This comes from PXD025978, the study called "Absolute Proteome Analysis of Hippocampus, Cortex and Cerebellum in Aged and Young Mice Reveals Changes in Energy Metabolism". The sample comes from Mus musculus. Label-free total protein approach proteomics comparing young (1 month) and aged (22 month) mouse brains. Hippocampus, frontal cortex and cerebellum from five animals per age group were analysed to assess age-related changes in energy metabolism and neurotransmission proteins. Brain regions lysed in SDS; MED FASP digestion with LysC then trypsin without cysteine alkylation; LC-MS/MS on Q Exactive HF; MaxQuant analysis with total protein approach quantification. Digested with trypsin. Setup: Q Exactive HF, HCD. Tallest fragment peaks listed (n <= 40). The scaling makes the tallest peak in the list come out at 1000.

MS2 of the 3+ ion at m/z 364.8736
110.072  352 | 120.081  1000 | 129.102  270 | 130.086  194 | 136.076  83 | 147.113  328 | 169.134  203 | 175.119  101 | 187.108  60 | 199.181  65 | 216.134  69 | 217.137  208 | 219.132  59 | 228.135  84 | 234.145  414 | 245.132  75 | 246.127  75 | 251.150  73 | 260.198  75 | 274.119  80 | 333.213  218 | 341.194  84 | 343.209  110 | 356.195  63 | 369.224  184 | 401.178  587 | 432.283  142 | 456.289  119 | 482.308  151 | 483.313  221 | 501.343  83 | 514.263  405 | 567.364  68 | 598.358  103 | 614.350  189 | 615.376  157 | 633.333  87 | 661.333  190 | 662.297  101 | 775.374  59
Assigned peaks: F immonium 120.081, y1-H2O 129.102, y1-NH3 130.086, y1 147.113, int. VS 187.108, y2-H2O 216.134, y2 234.145, y3 333.213, b3 401.178, y4 432.283, b4 514.263, a5 633.333, b5 661.333
First choice: REDLFVVSK (prob. 0.99)
PTMs: none
Formula: C49H81N13O15
Theoretical neutral mass: 1091.5975 Da
Error: +1.3 ppm
Bond coverage: 6 of 8
Protein: 1,5-anhydro-D-fructose reductase (Akr1e2, Q9DCT1)
Residues: 61-69
Neutral mass: 1091.599 Da
Order not shown by the fragments: R1-D3